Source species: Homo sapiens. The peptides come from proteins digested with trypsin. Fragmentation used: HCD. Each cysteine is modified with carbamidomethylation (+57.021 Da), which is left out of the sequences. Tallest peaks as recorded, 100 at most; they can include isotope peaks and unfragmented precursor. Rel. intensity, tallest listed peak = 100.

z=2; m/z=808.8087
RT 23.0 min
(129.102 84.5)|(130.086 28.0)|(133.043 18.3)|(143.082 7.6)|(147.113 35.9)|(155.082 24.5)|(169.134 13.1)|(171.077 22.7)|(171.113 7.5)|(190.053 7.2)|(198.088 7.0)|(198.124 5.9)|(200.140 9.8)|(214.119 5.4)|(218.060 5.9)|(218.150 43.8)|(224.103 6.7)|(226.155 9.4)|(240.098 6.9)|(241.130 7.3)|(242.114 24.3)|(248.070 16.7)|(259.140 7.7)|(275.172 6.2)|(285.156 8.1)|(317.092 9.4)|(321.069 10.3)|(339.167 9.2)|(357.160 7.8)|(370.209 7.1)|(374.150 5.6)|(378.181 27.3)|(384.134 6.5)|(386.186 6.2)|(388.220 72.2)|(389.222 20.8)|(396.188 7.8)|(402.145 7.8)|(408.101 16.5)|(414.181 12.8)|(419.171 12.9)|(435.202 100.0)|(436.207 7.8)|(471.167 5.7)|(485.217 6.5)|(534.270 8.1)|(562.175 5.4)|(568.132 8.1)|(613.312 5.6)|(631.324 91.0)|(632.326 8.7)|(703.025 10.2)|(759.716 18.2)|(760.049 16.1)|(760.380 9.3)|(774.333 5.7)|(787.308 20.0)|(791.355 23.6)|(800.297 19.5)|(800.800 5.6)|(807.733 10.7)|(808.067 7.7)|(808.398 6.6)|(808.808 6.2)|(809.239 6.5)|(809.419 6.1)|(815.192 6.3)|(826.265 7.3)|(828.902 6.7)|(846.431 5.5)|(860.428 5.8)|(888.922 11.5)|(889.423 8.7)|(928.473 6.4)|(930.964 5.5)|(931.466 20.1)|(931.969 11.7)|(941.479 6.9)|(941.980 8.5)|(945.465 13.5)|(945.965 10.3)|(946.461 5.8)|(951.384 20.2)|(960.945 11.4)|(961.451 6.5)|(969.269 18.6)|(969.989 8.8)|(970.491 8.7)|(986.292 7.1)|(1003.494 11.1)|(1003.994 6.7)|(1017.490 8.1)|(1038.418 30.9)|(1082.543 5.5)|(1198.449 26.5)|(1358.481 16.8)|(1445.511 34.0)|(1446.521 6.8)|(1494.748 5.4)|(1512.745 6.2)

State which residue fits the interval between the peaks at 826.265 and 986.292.
It works out to 160.027, which fits cysteine (C) with carbamidomethylation (residue mass 160.031).

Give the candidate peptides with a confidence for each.
[+43.0058]-KSCCSCCPVGCAK
Est. probability: 99%

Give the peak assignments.
435.202 → y4
631.324 → y6
129.102 → y1-H2O
218.150 → y2
147.113 → y1
1445.511 → y12
1038.418 → y9
130.086 → y1-NH3
378.181 → y3
1198.449 → y10
242.114 → b2-NH3
791.355 → y7
951.384 → y8
800.297 → parent-NH3++
969.269 → b7-NH3
133.043 → imm C(cam)
1358.481 → y11
248.070 → int. SC
408.101 → int. SCC
419.171 → b3
414.181 → int. CPVG
321.069 → int. CC
200.140 → y2-H2O
632.326 → y6 isotope
568.132 → int. CCSC
534.270 → y5
436.207 → y4 isotope
402.145 → b3-NH3
357.160 → int. CPV
259.140 → b2
241.130 → b2-H2O
826.265 → b6
986.292 → b7
1446.521 → y12 isotope
485.217 → int. PVGCA
808.808 → parent++
218.060 → int. GC
774.333 → y7-NH3
800.800 → parent-NH3++ isotope
562.175 → b4-NH3

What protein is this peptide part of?
Metallothionein-2 (MT2A, P02795), residues 31 to 43 (other genes whose proteins hold it: 4).

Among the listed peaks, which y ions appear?
y1, y2, y3, y4, y5, y6, y7, y8, y9, y10, y11 and y12.

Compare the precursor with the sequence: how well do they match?
Theoretical m/z = 808.8090, thus error = -0.3 ppm.